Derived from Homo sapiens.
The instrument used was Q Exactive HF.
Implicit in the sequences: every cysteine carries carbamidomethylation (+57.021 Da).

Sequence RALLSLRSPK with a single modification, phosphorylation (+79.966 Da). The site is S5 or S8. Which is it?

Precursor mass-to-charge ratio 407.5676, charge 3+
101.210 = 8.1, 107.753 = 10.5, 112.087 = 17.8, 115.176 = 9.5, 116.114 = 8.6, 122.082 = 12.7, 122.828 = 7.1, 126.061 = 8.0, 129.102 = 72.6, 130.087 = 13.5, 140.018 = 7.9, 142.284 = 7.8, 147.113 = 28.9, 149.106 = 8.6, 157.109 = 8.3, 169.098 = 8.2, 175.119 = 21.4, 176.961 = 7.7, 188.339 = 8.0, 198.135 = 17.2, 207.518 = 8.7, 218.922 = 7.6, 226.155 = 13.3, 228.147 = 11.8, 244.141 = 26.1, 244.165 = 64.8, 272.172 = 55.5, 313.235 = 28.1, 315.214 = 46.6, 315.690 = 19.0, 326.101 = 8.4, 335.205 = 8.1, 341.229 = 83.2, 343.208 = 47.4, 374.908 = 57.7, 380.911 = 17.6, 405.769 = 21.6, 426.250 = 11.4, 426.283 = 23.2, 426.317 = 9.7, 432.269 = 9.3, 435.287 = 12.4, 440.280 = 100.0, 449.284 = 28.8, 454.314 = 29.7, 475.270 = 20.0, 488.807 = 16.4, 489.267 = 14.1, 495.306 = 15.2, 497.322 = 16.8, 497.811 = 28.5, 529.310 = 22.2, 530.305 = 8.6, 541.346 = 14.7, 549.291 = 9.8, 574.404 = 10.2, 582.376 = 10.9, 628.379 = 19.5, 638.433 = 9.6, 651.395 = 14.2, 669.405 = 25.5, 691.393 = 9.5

The site is S8: RALLSLRS[+79.9663]PK. Compatible with b7(2+) at 405.769 and b5 at 541.346: S8. Not compatible: S5.

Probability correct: 99%
Peak assignments: 112.087 (imm. R-NH3) | 129.102 (y1-H2O) | 130.087 (y1-NH3) | 147.113 (y1) | 226.155 (y2-H2O) | 228.147 (b2) | 244.165 (y2) | 313.235 (a3) | 335.205 (y6-H3PO4(2+)) | 341.229 (b3) | 374.908 (precursor-H3PO4(3+)) | 405.769 (b7(2+)) | 426.317 (a4) | 440.280 (b8-H3PO4(2+)) | 454.314 (b4) | 488.807 (b9-H3PO4(2+)) | 489.267 (b8(2+)) | 541.346 (b5) | 582.376 (y5-H3PO4) | 669.405 (y6-H3PO4)